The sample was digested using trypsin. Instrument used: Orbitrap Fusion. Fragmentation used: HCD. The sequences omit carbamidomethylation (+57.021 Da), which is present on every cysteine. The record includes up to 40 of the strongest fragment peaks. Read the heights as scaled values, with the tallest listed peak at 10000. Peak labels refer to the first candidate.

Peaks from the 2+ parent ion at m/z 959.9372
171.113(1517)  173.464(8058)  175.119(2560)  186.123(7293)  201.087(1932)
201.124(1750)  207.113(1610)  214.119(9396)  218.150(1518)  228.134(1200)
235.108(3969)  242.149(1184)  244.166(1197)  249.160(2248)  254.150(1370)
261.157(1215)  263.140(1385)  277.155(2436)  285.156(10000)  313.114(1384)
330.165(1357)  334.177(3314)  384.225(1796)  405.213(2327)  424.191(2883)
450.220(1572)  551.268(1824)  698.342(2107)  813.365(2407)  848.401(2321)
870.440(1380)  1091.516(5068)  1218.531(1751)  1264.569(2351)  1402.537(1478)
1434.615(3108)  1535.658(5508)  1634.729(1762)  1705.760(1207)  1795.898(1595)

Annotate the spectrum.
450.220 -> y4; 551.268 -> y5 +T; 698.342 -> y6 +F; 813.365 -> y7 +D; 1218.531 -> y10 +NYQ; 1434.615 -> y12 +SE; 1535.658 -> y13 +T; 1634.729 -> y14 +V; 1705.760 -> y15 +A; 214.119 -> b2 +NV; 285.156 -> b3 +A; 384.225 -> b4 +V; 186.123 -> a2; 171.113 -> int. VA; 201.124 -> int. VT

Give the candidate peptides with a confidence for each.
  NVAVTSENYQDFTDSTK | secure

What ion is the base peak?
The ion b3 accounts for m/z 285.156: the first 3 residues (NVA), charge 1+.

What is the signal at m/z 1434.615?
Peak at m/z 1434.615, assigned y12: the last 12 residues (SENYQDFTDSTK), charge 1+.

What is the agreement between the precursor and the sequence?
Calculation gives m/z 959.9369, hence an error of +0.3 ppm.

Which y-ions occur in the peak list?
y4, y5, y6, y7, y10, y12, y13, y14 and y15.